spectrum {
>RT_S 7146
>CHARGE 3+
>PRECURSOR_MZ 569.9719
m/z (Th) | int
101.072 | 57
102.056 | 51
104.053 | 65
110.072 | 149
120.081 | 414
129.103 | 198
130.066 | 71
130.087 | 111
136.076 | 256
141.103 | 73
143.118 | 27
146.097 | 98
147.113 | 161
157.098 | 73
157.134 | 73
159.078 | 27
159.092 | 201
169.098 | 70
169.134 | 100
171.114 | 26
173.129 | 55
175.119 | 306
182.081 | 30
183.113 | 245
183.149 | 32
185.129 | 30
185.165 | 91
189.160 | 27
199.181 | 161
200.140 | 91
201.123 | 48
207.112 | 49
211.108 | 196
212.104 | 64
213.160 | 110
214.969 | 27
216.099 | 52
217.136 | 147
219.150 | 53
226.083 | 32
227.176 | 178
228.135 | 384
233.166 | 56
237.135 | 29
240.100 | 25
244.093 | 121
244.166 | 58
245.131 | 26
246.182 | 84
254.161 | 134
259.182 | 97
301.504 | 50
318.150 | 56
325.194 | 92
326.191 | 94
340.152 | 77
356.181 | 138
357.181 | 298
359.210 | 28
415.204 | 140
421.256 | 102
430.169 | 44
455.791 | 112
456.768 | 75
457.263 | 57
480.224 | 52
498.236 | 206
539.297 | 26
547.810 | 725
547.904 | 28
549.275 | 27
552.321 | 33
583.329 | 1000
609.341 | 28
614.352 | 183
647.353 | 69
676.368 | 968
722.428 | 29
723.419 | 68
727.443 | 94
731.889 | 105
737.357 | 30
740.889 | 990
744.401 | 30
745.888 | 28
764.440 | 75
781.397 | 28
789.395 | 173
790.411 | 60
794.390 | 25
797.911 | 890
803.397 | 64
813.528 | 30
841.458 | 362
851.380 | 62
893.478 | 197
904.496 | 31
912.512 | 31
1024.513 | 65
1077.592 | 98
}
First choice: LNEWAPRPPPEFVR
Confidence: 99%
Mods: none | Monoisotopic mass: 1706.8893 Da | Precursor mass error: +2.7 ppm | Explained intensity: 59% | Bond coverage: 10 of 13 | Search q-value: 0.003 | Species: Gallus gallus | Precursor neutral mass: 1706.894 Da | Stretches of unproven order: P6-R7, P10-E11, F12-V13
Fragment annotation: 175.119 = y1, 421.256 = y3, 647.353 = y5, 744.401 = y6, 841.458 = y7, 547.810 = y9 2+, 583.329 = y10 2+, 676.368 = y11 2+, 740.889 = y12 2+, 797.911 = y13 2+, 228.135 = b2, 357.181 = b3, 1077.592 = y9-NH3, 539.297 = y9-NH3 2+, 731.889 = y12-H2O 2+, 789.395 = y13-NH3 2+, 211.108 = b2-NH3, 340.152 = b3-NH3, 200.140 = a2, 141.103 = int AP-CO, 169.098 = int AP, 216.099 = int NE-CO, 226.083 = int NE-H2O, 244.093 = int NE, 254.161 = int PR, 102.056 = immonium E, 120.081 = immonium F, 159.092 = immonium W

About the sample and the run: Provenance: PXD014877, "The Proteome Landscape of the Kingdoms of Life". Recorded for this sample: organism: Gallus gallus; fraction: high-pH fraction 7. The proteins underwent trypsin digestion. Spectra were recorded on Q Exactive using HCD fragmentation.